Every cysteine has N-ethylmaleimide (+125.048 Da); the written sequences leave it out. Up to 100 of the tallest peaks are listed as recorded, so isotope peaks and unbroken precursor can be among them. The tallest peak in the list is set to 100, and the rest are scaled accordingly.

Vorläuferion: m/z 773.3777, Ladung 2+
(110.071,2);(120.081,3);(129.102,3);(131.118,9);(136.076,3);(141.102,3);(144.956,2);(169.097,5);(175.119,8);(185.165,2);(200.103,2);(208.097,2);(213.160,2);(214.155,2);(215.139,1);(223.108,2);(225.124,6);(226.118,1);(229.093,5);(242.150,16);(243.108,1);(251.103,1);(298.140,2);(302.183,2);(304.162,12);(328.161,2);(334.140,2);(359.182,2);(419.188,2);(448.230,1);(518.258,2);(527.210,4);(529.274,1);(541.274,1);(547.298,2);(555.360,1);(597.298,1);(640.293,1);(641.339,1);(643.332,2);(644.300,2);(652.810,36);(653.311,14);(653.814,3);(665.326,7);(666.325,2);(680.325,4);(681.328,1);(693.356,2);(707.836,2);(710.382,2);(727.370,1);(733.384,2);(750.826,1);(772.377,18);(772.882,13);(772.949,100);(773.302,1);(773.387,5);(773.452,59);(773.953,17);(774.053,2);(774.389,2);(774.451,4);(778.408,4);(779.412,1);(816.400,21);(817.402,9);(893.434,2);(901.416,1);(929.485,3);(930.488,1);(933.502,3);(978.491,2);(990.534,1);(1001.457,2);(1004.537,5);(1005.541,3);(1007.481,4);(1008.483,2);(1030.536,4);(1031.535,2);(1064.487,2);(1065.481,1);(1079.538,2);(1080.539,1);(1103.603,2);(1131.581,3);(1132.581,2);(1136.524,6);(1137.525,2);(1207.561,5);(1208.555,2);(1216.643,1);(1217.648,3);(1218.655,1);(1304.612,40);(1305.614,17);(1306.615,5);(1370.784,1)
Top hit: IQPAENDIFVDER - 99%
Mods: none; Chemical formula: C67H104N18O24; Matched intensity: 37%; Bonds covered: 11 of 12; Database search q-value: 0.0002; Observed mass: 1544.741 Da; Stretches of unproven order: I1-Q2
Fragment assignments:
120.081 imm F
141.102 PA-CO internal
169.097 PA internal
175.119 y1
214.155 a2
225.124 b2-NH3
226.118 QP internal
242.150 b2
298.140 PAE internal
304.162 y2
419.188 y3
518.258 y4
527.210 PAEND internal
640.293 PAENDI internal
644.300 y11-NH3++
652.810 y11++
653.311 y11++ 13C
653.814 y11++ 13C2
665.326 y5
666.325 y5 13C
707.836 y12-H2O++
778.408 y6
779.412 y6 13C
893.434 y7
1007.481 y8
1008.483 y8 13C
1136.524 y9
1137.525 y9 13C
1207.561 y10
1208.555 y10 13C
1304.612 y11
1305.614 y11 13C
1306.615 y11 13C2

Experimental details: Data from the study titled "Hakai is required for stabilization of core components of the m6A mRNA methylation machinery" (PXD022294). Sample source (organism): Drosophila melanogaster. Proteins were digested with trypsin. The measurements used Q Exactive Plus as the mass spectrometer and HCD for fragmentation.